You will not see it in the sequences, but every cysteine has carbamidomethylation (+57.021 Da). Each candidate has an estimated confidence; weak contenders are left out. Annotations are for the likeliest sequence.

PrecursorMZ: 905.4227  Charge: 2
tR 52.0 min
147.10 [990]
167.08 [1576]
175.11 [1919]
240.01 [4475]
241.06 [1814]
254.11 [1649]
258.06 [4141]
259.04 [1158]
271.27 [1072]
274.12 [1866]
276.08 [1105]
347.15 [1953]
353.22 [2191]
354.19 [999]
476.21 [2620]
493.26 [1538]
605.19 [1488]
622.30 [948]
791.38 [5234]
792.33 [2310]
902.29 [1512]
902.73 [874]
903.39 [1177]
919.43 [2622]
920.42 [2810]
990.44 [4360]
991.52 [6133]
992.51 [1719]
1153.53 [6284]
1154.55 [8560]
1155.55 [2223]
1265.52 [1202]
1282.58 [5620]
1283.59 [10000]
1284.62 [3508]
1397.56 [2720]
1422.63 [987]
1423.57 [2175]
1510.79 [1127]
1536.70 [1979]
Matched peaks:
175.11	y1 +R
276.08	y2 +T
347.15	y3 +A
476.21	y4 +E
605.19	y5 +E
791.38	y6 +W
919.43	y7 +Q
990.44	y8 +A
1153.53	y9 +Y
1282.58	y10 +E
258.06	b2 +EQ
1265.52	y10-NH3
1422.63	y11-NH3
240.01	b2-H2O
353.22	b3-H2O
991.52	a8
792.33	y6 13C
Putative IDs:
1. EQLR(cit)EYAQWEEATR | near certain, 99%
Monoisotopic mass: 1808.8329 Da; Precursor error: -1.2 ppm; Matched intensity: 50%; Neutral mass: 1808.831 Da

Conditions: Cleavage enzyme: trypsin. How were the ions fragmented? By HCD. Fragment masses are of low resolution, good to about 0.5 m/z.